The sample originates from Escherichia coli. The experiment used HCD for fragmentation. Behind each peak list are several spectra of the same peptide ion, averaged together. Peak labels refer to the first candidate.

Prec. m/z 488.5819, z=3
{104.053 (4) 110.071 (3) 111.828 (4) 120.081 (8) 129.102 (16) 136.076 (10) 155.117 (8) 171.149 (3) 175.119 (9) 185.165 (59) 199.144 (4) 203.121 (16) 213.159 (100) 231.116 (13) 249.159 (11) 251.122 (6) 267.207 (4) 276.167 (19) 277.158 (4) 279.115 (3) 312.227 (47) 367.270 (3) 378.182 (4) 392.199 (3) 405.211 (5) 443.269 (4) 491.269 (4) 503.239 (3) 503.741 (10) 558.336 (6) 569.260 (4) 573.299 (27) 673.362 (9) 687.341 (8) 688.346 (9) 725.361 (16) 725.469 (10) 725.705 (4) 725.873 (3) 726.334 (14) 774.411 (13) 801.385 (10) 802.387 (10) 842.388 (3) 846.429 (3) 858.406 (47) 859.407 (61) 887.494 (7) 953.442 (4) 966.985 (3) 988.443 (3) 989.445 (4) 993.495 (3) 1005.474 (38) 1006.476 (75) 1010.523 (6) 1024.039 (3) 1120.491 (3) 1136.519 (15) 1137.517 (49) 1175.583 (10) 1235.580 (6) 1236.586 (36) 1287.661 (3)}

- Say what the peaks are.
  104.053 -> immonium M | 120.081 -> immonium F | 171.149 -> internal-VV-CO | 175.119 -> y1 | 185.165 -> a2 | 199.144 -> internal-VV | 213.159 -> b2 | 276.167 -> y2 | 312.227 -> b3 | 405.211 -> y3 | 503.239 -> y9++ | 573.299 -> y5 | 687.341 -> y6 | 801.385 -> y7 | 858.406 -> y8 | 988.443 -> y9-NH3 | 1005.474 -> y9

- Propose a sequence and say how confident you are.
  LVVM[Oxidation]FGNNPAETR
Posterior probability: 99%
Next best: none

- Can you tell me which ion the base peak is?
  At m/z 213.159 the ion is b2, which denotes the first 2 residues (LV), charge 1+.

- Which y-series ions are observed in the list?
  y1, y2, y3, y5, y6, y7, y8 and y9.

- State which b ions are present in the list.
  b2 and b3.